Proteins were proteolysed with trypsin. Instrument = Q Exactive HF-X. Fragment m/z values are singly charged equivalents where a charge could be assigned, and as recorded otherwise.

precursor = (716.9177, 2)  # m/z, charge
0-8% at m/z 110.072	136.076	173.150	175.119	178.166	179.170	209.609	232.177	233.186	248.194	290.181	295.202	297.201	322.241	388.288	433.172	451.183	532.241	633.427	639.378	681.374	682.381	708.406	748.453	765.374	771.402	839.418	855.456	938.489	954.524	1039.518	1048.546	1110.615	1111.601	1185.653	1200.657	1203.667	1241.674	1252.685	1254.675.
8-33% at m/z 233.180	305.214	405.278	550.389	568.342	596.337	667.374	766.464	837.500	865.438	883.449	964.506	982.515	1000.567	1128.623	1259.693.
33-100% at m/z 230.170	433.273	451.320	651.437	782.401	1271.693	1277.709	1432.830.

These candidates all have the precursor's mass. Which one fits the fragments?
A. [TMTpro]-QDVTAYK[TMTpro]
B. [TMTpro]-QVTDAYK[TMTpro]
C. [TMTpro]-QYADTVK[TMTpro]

Candidate C: [TMTpro]-QYADTVK[TMTpro].

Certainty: 0.99
Interpreted peaks:
ion	m/z
imm(Y)	136.076
cleaved tag	305.214
a1	405.278
b1	433.273
int. YADT	451.183
y1	451.320
y2	550.389
a2	568.342
b2	596.337
y3-H2O	633.427
a3	639.378
y3	651.437
b3	667.374
p-NH3 2+	708.406
y4-H2O	748.453
b4-NH3	765.374
y4	766.464
b4	782.401
y5	837.500
a5	855.456
b5-H2O	865.438
b5	883.449
a6	954.524
b6-H2O	964.506
b6	982.515
y6	1000.567
p	1432.830